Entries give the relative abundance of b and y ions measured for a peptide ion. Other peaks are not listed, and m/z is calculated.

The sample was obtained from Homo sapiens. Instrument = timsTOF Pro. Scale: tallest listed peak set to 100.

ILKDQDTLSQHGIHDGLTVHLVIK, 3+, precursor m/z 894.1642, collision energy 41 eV
470.297	100 <b4>
609.408	41 <y5>
769.944	44 <y14²⁺>
979.630	27 <y9>
1042.068	41 <y19²⁺>
1106.098	79 <y20²⁺>
1163.611	54 <y21²⁺>

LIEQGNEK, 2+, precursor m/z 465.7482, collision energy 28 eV
276.155	54 <y2>
447.220	79 <y4>
655.341	59 <b6>
704.321	100 <y6>
817.405	53 <y7>

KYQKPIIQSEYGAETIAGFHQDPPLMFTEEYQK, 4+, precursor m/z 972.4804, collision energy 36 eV
500.303	68 <b8²⁺>
543.819	85 <b9²⁺>
548.319	57 <b4>
608.340	65 <b10²⁺>
643.310	71 <y10²⁺>
689.872	52 <b11²⁺>
691.837	75 <y11²⁺>
718.383	63 <b12²⁺>
753.901	72 <b13²⁺>
758.456	64 <b6>
797.368	66 <y6>
871.540	36 <b7>
955.443	59 <y15²⁺>
961.007	100 <b17²⁺>
999.599	41 <b8>
1019.472	43 <y17²⁺>
1215.673	31 <b10>
1226.578	20 <y21²⁺>
1253.124	57 <b22²⁺>
1336.620	71 <y23²⁺>
1444.658	47 <y25²⁺>

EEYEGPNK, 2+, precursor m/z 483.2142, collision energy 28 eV
259.092	58 <b2>
261.156	32 <y2>
358.208	43 <y3>
415.230	49 <y4>
544.273	43 <y5>
707.336	100 <y6>
836.378	89 <y7>

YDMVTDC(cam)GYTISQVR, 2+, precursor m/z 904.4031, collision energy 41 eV
279.098	90 <b2>
402.246	80 <y3>
410.138	100 <b3>
489.278	82 <y4>
509.206	83 <b4>
610.254	32 <b5>
703.410	84 <y6>
725.281	84 <b6>
885.312	45 <b7>
923.495	72 <y8>
1083.525	54 <y9>
1198.552	53 <y10>
1299.600	86 <y11>
1319.528	75 <b11>
1398.668	66 <y12>

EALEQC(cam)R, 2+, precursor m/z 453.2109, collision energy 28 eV
335.150	100 <y2>
463.208	78 <y3>
571.272	93 <b5>
592.251	76 <y4>
705.335	69 <y5>
776.372	51 <y6>

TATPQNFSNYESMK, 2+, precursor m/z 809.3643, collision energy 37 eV
494.228	70 <y4>
657.291	58 <y5>
760.362	76 <b7>
771.334	39 <y6>
847.394	67 <b8>
858.366	52 <y7>
1005.435	55 <y8>
1119.478	91 <y9>
1124.501	29 <b10>
1247.536	78 <y10>
1344.589	100 <y11>

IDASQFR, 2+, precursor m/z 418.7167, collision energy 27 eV
450.246	23 <y3>
537.278	92 <y4>
608.315	78 <y5>
662.314	28 <b6>
723.342	100 <y6>

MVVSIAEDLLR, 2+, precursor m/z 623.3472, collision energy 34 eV
231.116	49 <b2>
288.203	72 <y2>
401.287	100 <y3>
417.217	51 <b4>
516.314	62 <y4>
645.357	52 <y5>
716.394	66 <y6>
829.478	82 <y7>
916.510	98 <y8>
1015.578	62 <y9>
1114.647	25 <y10>

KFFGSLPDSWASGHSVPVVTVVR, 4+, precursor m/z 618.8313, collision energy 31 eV
373.256	51 <y3>
474.303	83 <y4>
480.261	62 <b4>
490.248	83 <b9²⁺>
567.293	45 <b5>
573.372	42 <y5>
575.341	50 <y11²⁺>
618.857	93 <y12²⁺>
654.375	100 <y13²⁺>
672.440	48 <y6>
680.377	83 <b6>
769.493	99 <y7>
790.931	94 <y15²⁺>
802.878	52 <b15²⁺>
848.444	57 <y16²⁺>
868.561	28 <y8>
950.473	12 <b18²⁺>
955.594	68 <y9>
979.488	44 <b9>
1092.652	36 <y10>
1149.674	29 <y11>
1307.743	29 <y13>

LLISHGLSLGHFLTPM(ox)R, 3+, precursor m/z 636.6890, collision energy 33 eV
427.292	27 <b4>
520.255	40 <y4>
564.830	100 <b11²⁺>
587.805	51 <y10²⁺>
621.372	34 <b6>
633.339	46 <y5>
638.364	86 <b12²⁺>
644.348	48 <y11²⁺>
672.858	82 <y12²⁺>
694.906	32 <b13²⁺>
734.456	48 <b7>
780.407	57 <y6>
784.904	38 <y14²⁺>
821.488	29 <b8>
841.446	39 <y15²⁺>
917.466	22 <y7>
974.488	65 <y8>

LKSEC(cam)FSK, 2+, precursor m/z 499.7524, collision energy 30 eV
234.145	37 <y2>
381.213	24 <y3>
458.261	24 <b4>
541.244	21 <y4>
618.292	30 <b5>
757.319	33 <y6>
885.413	100 <y7>

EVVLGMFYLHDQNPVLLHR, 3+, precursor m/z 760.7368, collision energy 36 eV
312.178	70 <y2>
425.262	53 <y3>
538.346	95 <y4>
629.333	22 <b6>
652.821	76 <b11²⁺>
734.467	63 <y6>
752.905	100 <y12²⁺>
848.510	48 <y7>
920.470	52 <y15²⁺>
976.569	49 <y8>
977.012	75 <y16²⁺>
1026.546	58 <y17²⁺>
1091.596	95 <y9>
1228.655	41 <y10>